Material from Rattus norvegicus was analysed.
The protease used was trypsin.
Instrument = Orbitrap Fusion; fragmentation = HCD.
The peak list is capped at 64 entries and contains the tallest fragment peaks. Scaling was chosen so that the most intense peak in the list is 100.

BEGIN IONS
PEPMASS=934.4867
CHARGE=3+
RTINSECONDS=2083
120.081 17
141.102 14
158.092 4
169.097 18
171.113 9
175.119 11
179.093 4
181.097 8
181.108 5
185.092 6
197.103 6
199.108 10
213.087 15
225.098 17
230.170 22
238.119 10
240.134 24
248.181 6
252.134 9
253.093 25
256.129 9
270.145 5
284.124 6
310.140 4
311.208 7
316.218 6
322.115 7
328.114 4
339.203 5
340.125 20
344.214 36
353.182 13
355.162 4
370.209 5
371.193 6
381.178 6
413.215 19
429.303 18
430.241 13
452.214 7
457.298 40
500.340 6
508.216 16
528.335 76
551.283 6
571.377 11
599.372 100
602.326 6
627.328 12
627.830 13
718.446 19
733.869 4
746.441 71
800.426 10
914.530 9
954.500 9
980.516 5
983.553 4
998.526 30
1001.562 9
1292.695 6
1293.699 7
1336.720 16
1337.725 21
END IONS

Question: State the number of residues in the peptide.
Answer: Its length is 26 residues.

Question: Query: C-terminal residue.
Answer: Arginine, i.e. R.

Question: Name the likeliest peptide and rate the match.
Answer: (+229.16)-NLAAFPASHDPDPAAVPTPTATPSAR
Confidence in the match: 99%

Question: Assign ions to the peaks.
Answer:
F immonium: 120.081
PA-CO internal: 141.102
y1-NH3+: 158.092
PA internal: 169.097
AV internal: 171.113
y1+: 175.119
PT-H2O internal: 181.097
PS internal: 185.092
SH-CO internal: 197.103
PT internal: 199.108
DP internal: 213.087
SH internal: 225.098
intact tag: 230.170
PAS-H2O internal: 238.119
PAA internal: 240.134
PTA-H2O internal: 252.134
HD internal: 253.093
PAS internal: 256.129
PTA internal: 270.145
DPA internal: 284.124
PDP internal: 310.140
a1+: 316.218
SHD-H2O internal: 322.115
DPD internal: 328.114
PAAV internal: 339.203
SHD internal: 340.125
b1+: 344.214
DPAA internal: 355.162
TPTA internal: 371.193
PDPA internal: 381.178
y4-NH3+: 413.215
a2+: 429.303
y4+: 430.241
PDPAA internal: 452.214
b2+: 457.298
a3+: 500.340
PASHD internal: 508.216
b3+: 528.335
PDPAAV internal: 551.283
a4+: 571.377
b4+: 599.372
y6+: 602.326
b10++: 627.328
b10++ isotope: 627.830
a5+: 718.446
b5+: 746.441
y8+: 800.426
b7+: 914.530
y10-H2O+: 980.516
b8-H2O+: 983.553
y10+: 998.526
b8+: 1001.562
y14+: 1336.720
y14+ isotope: 1337.725

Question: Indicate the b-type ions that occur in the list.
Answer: b1, b2, b3, b4, b5, b7, b8 and b10.

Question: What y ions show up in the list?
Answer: y1, y4, y6, y8, y10 and y14.

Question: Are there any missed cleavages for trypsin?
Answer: It has none.